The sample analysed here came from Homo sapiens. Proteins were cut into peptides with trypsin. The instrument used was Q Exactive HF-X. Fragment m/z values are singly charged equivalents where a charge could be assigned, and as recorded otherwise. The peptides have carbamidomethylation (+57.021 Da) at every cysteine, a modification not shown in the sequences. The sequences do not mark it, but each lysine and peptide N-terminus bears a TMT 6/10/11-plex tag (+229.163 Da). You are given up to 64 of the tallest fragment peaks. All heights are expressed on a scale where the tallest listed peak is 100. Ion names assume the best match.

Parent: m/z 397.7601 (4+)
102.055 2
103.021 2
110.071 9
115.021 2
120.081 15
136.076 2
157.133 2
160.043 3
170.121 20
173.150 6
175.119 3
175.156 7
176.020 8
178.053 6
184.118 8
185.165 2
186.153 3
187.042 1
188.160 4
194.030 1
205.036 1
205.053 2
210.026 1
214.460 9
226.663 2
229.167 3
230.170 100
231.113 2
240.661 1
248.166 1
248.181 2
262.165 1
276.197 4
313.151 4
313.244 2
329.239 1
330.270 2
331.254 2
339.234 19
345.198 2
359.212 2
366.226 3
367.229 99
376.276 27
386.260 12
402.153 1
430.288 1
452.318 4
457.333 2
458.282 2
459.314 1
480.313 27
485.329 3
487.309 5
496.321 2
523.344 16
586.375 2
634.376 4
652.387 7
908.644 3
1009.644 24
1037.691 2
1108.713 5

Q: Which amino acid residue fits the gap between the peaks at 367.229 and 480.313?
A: Gap 113.084: leucine or isoleucine (L/I), residue mass 113.084.

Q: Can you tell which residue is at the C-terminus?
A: Lysine, i.e. K.

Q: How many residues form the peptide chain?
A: Residue count: 7.

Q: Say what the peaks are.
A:
- y1 +K, 376.276
- y2 +F, 523.344
- y3 +E, 652.387
- y4 +K, 1009.644
- y5 +V, 1108.713
- b1 +H, 367.229
- b1 2+, 184.118
- b2 +I, 480.313
- b2 2+, 240.661
- y3-H2O, 634.376
- y4-H2O 2+, 496.321
- a1, 339.234
- a2, 452.318
- internal VK, 457.333
- internal KE-CO, 459.314
- internal KE, 487.309
- internal VKE, 586.375
- E immonium, 102.055
- H immonium, 110.071
- F immonium, 120.081
- cleaved tag, 230.170

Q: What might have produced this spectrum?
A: HIVKEFK
Probability correct: 99%

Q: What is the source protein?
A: Stress-70 protein, mitochondrial (HSPA9, P38646), residues 285 to 291.